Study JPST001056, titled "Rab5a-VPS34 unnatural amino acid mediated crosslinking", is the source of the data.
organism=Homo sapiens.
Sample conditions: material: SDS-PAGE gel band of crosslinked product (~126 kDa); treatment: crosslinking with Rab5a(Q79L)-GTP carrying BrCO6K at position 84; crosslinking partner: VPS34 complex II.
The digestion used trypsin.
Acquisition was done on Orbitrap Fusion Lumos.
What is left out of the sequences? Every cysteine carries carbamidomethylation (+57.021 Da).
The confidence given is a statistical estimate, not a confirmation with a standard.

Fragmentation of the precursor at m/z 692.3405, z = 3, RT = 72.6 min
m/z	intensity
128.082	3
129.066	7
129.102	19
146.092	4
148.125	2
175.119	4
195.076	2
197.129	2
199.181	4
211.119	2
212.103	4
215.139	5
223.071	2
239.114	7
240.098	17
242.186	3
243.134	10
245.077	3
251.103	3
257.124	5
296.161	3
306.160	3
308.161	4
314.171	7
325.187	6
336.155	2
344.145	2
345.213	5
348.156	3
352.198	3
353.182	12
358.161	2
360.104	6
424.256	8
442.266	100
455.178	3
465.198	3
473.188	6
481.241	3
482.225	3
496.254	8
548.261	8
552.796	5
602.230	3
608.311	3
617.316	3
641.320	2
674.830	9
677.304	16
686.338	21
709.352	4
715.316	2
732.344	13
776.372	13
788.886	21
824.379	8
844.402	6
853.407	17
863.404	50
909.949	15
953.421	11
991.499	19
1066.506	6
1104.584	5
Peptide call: QQLELDDELKSVENQMR
Assignment confidence: 0.99
Next best: none
Modifications: none
Formula: C85H143N25O33S
Precursor error: -0.2 ppm
Bond coverage: 14 of 16
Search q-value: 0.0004
Protein: Beclin-1 (BECN1, Q14457)
Precursor neutral mass: 2074.000 Da
Residues the ladder does not order: N14-Q15
Explained peaks:
ion	m/z
y_1	175.12
LE-CO internal	215.14
b_2-H2O	239.11
b_2-NH3	240.10
LK internal	242.19
LE internal	243.13
DE internal	245.08
b_2	257.12
y_2	306.16
LDD internal	344.15
b_3-H2O	352.20
b_3-NH3	353.18
ELD internal	358.16
DDE internal	360.10
ELDD internal	473.19
b_4-H2O	481.24
b_4-NH3	482.23
y_8^2	496.25
y_4	548.26
y_9^2	552.80
y_10-H2O^2	608.31
y_10^2	617.32
b_11-H2O^2	641.32
y_11^2	674.83
y_5	677.30
parent-H2O^3	686.34
b_6-H2O	709.35
y_12^2	732.34
y_6	776.37
y_13^2	788.89
b_7-H2O	824.38
y_14-H2O^2	844.40
y_14^2	853.41
y_7	863.40
y_15^2	909.95
b_8-H2O	953.42
y_8	991.50
b_9-H2O	1066.51
y_9	1104.58